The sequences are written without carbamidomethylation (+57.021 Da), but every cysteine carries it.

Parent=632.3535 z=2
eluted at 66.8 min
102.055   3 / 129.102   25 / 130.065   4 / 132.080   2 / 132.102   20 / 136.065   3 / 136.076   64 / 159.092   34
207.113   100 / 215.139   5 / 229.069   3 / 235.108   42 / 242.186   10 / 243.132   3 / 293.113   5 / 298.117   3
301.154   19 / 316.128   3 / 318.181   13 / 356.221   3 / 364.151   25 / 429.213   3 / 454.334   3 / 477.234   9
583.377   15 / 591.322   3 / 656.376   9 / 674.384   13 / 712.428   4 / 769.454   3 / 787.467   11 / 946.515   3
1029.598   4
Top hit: AYEILKVEWL [secure, 99%]
Calculated mass: 1262.6911 Da; Backbone bonds with an ion: 6 of 9; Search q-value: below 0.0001; From protein: Transcription elongation factor GreA (greA, B8H1V7); Observed mass: 1262.692 Da; Order not fixed by the main ion series: A1-Y2, K6-E8
Fragment matches:
132.10  y1
318.18  y2
674.38  y5
787.47  y6
1029.60  y8
235.11  b2
364.15  b3
477.23  b4
946.52  b8
429.21  y3-H2O
656.38  y5-H2O
769.45  y6-H2O
207.11  a2
215.14  int(EI-CO)
242.19  int(LK)
243.13  int(EI)
293.11  int(YE)
298.12  int(EW-H2O)
316.13  int(EW)
102.06  Imm-E
136.08  Imm-Y
159.09  Imm-W

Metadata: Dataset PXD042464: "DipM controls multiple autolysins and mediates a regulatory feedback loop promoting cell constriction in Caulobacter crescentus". The origin of the sample is Caulobacter vibrioides. The peptides result from digestion with trypsin. Which instrument and fragmentation? Q Exactive Plus and HCD.